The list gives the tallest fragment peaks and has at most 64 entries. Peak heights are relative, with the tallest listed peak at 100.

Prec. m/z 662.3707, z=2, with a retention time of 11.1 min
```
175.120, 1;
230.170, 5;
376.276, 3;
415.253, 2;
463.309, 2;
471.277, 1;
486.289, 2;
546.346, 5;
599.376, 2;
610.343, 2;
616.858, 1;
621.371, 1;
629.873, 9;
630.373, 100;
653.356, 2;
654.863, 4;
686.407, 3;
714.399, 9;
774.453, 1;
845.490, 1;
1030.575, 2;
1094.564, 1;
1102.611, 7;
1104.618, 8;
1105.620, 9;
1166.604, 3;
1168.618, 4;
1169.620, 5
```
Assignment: [TMT6plex]-GGAALDM[Oxidation]SK[TMT6plex] - 90%
Mods: a TMT 6/10/11-plex tag on the N-terminus, oxidation on M7 and a TMT 6/10/11-plex tag on K9 | Calculated mass: 1322.7270 Da | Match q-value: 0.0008 | Measured neutral mass: 1322.727 Da
Fragment assignments:
```
175.120, 1 [?];
230.170, 5 [whole tag];
376.276, 3 [y1];
415.253, 2 [b3];
463.309, 2 [y2];
471.277, 1 [?];
486.289, 2 [b4];
546.346, 5 [y3-CH4SO];
599.376, 2 [b5];
610.343, 2 [y3];
616.858, 1 [?];
621.371, 1 [?];
629.873, 9 [?];
630.373, 100 [p-CH4SO++];
653.356, 2 [?];
654.863, 4 [?];
686.407, 3 [a6];
714.399, 9 [b6];
774.453, 1 [y5-CH4SO];
845.490, 1 [y6-CH4SO];
1030.575, 2 [?];
1094.564, 1 [?];
1102.611, 7 [?];
1104.618, 8 [?];
1105.620, 9 [?];
1166.604, 3 [?];
1168.618, 4 [?];
1169.620, 5 [?]
```

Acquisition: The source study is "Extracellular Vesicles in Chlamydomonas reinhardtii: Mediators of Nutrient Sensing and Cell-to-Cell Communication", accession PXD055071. Sample source (organism): Chlamydomonas reinhardtii. Sample conditions: material: extracellular vesicles from culture medium. The protease here was trypsin. The spectra come from Orbitrap Fusion, and fragmentation was by HCD.